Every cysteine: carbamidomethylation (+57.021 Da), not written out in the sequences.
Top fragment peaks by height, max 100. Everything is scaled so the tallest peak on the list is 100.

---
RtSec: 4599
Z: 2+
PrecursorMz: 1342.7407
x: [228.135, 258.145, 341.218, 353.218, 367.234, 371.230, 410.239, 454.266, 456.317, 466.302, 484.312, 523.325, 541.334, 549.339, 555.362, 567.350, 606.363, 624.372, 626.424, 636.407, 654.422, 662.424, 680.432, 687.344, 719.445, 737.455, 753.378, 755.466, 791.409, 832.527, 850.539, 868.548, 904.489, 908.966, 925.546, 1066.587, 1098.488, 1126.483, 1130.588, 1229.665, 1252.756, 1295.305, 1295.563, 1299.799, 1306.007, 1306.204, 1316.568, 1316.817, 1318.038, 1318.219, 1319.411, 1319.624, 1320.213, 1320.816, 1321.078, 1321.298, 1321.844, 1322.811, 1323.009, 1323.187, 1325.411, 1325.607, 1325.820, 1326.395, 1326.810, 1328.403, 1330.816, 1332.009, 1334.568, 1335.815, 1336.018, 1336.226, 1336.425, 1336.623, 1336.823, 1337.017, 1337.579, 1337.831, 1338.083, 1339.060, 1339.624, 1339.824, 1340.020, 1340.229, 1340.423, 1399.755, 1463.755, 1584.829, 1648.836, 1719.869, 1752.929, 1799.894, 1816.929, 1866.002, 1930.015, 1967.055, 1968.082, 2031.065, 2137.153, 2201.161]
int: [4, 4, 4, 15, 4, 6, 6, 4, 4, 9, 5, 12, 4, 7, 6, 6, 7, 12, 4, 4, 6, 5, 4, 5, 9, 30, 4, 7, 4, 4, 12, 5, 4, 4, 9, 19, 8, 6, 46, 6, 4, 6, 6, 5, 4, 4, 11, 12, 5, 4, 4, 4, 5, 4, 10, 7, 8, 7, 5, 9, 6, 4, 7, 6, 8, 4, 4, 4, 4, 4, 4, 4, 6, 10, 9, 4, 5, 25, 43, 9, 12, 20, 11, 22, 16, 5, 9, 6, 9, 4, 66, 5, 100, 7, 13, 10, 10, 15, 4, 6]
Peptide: GLSILGLTLPAGQSFVPELNLEM(ox)LR [almost certain]
PTMs: oxidation on M23
Error: +1.9 ppm
Intensity explained: 49%
Organism: Synechocystis sp.
Observed mass: 2683.467 Da
Stretches of unproven order: G1-S3, G12-Q13, S14-F15, P17-E18, N20-R25
Matched peaks: 258.15: b3+, 341.22: internal LNL, 353.22: b4-H2O+, 371.23: b4+, 456.32: a5+, 466.30: b5-H2O+, 484.31: b5+, 523.33: b6-H2O+, 541.33: b6+, 626.42: a7+, 636.41: b7-H2O+, 654.42: b7+, 737.46: b8-H2O+, 755.47: b8+, 791.41: y6+, 850.54: b9-H2O+, 868.55: b9+, 904.49: y7+, 908.97: y16++, 1066.59: y9-CH4SO+, 1130.59: y9+, 1229.67: y10+, 1399.76: y12-CH4SO+, 1463.76: y12+, 1584.83: y14-CH4SO+, 1648.84: y14+, 1719.87: y15+, 1752.93: y16-CH4SO+, 1799.89: y16-NH3+, 1816.93: y16+, 1866.00: y17-CH4SO+, 1930.02: y17+, 1967.06: y18-CH4SO+, 2031.07: y18+, 2137.15: y20-CH4SO+, 2201.16: y20+

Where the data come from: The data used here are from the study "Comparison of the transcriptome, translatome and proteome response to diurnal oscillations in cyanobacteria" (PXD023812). This sample is of Synechocystis sp. PCC 6803 substr. GT-I origin. Digested with trypsin. Run on Q Exactive HF, fragmented with HCD.